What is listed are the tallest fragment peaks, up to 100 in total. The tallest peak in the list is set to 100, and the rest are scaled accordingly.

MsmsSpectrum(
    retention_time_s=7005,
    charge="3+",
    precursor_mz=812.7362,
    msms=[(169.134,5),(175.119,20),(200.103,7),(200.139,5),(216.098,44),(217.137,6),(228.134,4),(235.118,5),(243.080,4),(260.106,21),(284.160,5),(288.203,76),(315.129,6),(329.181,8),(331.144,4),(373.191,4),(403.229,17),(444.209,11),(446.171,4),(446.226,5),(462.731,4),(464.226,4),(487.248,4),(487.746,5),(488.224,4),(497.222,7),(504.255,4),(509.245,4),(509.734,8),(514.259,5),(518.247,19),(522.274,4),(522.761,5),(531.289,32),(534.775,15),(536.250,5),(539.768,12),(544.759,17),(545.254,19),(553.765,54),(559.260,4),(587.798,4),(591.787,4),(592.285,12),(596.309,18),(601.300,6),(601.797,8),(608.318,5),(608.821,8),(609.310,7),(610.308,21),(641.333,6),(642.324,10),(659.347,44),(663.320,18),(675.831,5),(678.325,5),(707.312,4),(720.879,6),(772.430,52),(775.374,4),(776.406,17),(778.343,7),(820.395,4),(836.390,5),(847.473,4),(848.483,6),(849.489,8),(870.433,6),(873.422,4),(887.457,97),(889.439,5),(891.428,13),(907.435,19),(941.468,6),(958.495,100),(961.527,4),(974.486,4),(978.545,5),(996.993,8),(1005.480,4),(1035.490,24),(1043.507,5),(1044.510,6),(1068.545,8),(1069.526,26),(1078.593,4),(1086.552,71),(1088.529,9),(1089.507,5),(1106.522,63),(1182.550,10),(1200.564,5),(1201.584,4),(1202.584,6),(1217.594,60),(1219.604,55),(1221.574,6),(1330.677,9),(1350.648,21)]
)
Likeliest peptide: TNIDPHGTAQALMQADLQQDLR [99%]
Mods: none; Chemical formula: C101H166N32O36S; Precursor error: +0.2 ppm; Matched intensity: 81%; Backbone bonds with an ion: 18 of 21; Protein match: Enterobactin synthase component F (entF, Q8XBV9); Residues: 89-110; Organism: Escherichia coli; Residues whose order the peaks leave open: T1-N2, P5-H6, G7-T8
Fragment ions: 175.119 y1 | 288.203 y2 | 403.229 y3 | 531.289 y4 | 659.347 y5 | 772.430 y6 | 887.457 y7 | 958.495 y8 | 1086.552 y9 | 1217.594 y10 | 1330.677 y11 | 996.993 y18 2+ | 216.098 b2 | 329.181 b3 | 444.209 b4 | 678.325 b6 | 836.390 b8 | 907.435 b9 | 1035.490 b10 | 518.247 b10 2+ | 1106.522 b11 | 553.765 b11 2+ | 1219.604 b12 | 610.308 b12 2+ | 1350.648 b13 | 675.831 b13 2+ | 775.374 b15 2+ | 889.439 b17 2+ | 514.259 y4-NH3 | 641.333 y5-H2O | 642.324 y5-NH3 | 870.433 y7-NH3 | 941.468 y8-NH3 | 1068.545 y9-H2O | 1069.526 y9-NH3 | 534.775 y9-H2O 2+ | 1200.564 y10-NH3 | 509.245 b10-H2O 2+ | 509.734 b10-NH3 2+ | 544.759 b11-H2O 2+ | 545.254 b11-NH3 2+ | 1202.584 b12-NH3 | 601.300 b12-H2O 2+ | 601.797 b12-NH3 2+ | 200.103 internal AQ | 200.139 internal NI-CO | 228.134 internal NI | 235.118 internal PH | 260.106 internal MQ | 315.129 internal QAD | 331.144 internal MQA | 373.191 internal LMQ | 446.171 internal MQAD | 464.226 internal PHGTA | 592.285 internal PHGTAQ

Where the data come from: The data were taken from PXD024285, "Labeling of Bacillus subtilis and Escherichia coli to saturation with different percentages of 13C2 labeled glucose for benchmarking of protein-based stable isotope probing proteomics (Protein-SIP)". The study's record names Escherichia coli and Bacillus subtilis subsp. subtilis 6051-HGW. Enzyme: trypsin. Note that the data were acquired on Q Exactive Plus with HCD fragmentation.